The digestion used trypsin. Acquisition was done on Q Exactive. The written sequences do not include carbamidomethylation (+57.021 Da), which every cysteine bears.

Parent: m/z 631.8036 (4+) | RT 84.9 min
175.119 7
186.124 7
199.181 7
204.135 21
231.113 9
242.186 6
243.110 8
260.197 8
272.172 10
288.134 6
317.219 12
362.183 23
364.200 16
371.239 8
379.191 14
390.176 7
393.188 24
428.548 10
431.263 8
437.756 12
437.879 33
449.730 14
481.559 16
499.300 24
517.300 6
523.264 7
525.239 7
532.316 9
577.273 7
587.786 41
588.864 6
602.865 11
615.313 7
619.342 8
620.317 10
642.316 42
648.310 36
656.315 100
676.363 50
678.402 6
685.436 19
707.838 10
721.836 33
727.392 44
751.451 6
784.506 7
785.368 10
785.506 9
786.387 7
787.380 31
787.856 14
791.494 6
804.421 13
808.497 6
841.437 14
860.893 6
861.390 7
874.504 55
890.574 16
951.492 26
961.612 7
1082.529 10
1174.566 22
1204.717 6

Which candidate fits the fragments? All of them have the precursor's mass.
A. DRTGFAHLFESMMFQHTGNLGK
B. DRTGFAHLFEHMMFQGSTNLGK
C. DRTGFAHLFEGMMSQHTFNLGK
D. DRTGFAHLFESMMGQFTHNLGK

Choice B, DRTGFAHLFEHMMFQGSTNLGK. b and y ions matched to peaks: 11 for A, 22 for B, 11 for C and 11 for D.

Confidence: high
Assigned peaks: 204.14 [y2], 317.22 [y3], 431.26 [y4], 619.34 [y6], 676.36 [y7], 804.42 [y8], 951.49 [y9], 1082.53 [y10], 577.27 [b5], 648.31 [b6], 785.37 [b7], 393.19 [b7^2+], 449.73 [b8^2+], 523.26 [b9^2+], 1174.57 [b10], 587.79 [b10^2+], 656.32 [b11^2+], 437.88 [b11^3+], 721.84 [b12^2+], 481.56 [b12^3+], 525.24 [b13^3+], 860.89 [b14^2+], 186.12 [y2-H2O], 620.32 [a6], 861.39 [b14^2+ isotope]